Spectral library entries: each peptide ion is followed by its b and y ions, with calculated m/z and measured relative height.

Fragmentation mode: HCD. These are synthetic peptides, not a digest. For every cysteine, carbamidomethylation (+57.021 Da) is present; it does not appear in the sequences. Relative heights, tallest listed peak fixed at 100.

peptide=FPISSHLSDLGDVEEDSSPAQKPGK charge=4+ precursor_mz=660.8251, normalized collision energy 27
147.113[22] [y1] / 245.128[24] [b2] / 301.187[40] [y3] / 335.171[9] [b6++] / 363.219[82] [y7++] / 391.713[9] [b7++] /
406.735[25] [y8++] / 429.282[11] [y4] / 450.251[12] [y9++] / 492.743[30] [b9++] / 507.764[22] [y10++] / 532.277[8] [b5] /
572.286[18] [y11++] / 635.309[60] [b12++] / 636.807[23] [y12++] / 669.336[20] [b6] / 684.843[33] [b13++] / 686.341[20] [y13++] /
725.430[100] [y7] / 732.685[19] [y21+++] / 743.855[13] [y14++] / 749.365[44] [b14++] / 761.696[39] [y22+++] / 772.365[37] [y15++] /
782.420[10] [b7] / 799.391[87] [y23+++] / 812.462[26] [y8] / 813.055[9] [b23+++] / 831.742[56] [y24+++] / 832.063[88] [b24+++] /
869.452[10] [b8] / 871.399[17] [b16++] / 886.421[26] [y17++] / 899.495[25] [y9] / 929.937[37] [y18++] / 986.479[21] [y19++] /
1014.521[23] [y10] / 1269.611[13] [b12]

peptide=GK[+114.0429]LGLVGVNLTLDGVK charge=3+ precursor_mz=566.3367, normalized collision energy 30
147.113[8] [y1] / 246.181[2] [y2] / 300.167[9] [b2] / 303.203[22] [y3] / 316.684[2] [y6++] / 341.716[1] [b6++] /
370.227[6] [b7++] / 413.251[10] [b3] / 418.230[16] [y4] / 419.761[2] [b8++] / 430.248[3] [y8++] / 470.272[9] [b4] /
476.782[2] [b9++] / 531.314[33] [y5] / 533.324[2] [b10++] / 557.827[2] [y11++] / 583.356[40] [b5] / 632.361[100] [y6] /
682.425[29] [b6] / 739.446[83] [b7] / 745.445[43] [y7] / 820.491[3] [y15++] / 838.515[18] [b8] / 859.488[90] [y8] /
952.557[16] [b9] / 958.557[7] [y9] / 1015.578[23] [y10] / 1065.641[1] [b10] / 1114.647[2] [y11]

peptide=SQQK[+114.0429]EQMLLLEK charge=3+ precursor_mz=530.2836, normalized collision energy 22
147.113[12] [y1] / 216.098[62] [b2] / 276.155[11] [y2] / 293.651[9] [b4++] / 308.207[4] [y5++] / 344.156[14] [b3] /
358.172[27] [b5++] / 373.728[8] [y6++] / 389.239[33] [y3] / 422.201[47] [b6++] / 437.757[15] [y7++] / 487.722[33] [b7++] /
502.324[64] [y4] / 544.264[18] [b8++] / 586.294[14] [b4] / 600.806[8] [b9++] / 615.408[93] [y5] / 623.347[27] [y9++] /
657.348[5] [b10++] / 687.376[89] [y10++] / 715.337[22] [b5] / 721.869[5] [b11++] / 746.448[100] [y6] / 843.396[18] [b6] /
874.507[35] [y7] / 974.436[6] [b7] / 1003.549[6] [y8] / 1087.520[3] [b8]

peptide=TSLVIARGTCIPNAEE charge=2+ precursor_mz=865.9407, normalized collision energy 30
148.060[3] [y1] / 189.087[4] [b2] / 277.103[4] [y2] / 302.171[12] [b3] / 348.140[3] [y3] / 401.239[11] [b4] /
559.236[85] [y5] / 672.320[4] [y6] / 727.893[5] [b14++] / 741.462[8] [b7] / 899.531[8] [b9] / 1059.562[19] [b10] /
1146.521[4] [y10] / 1172.646[100] [b11] / 1217.558[9] [y11] / 1330.642[13] [y12] / 1383.741[5] [b13] / 1429.710[4] [y13] /
1454.778[7] [b14]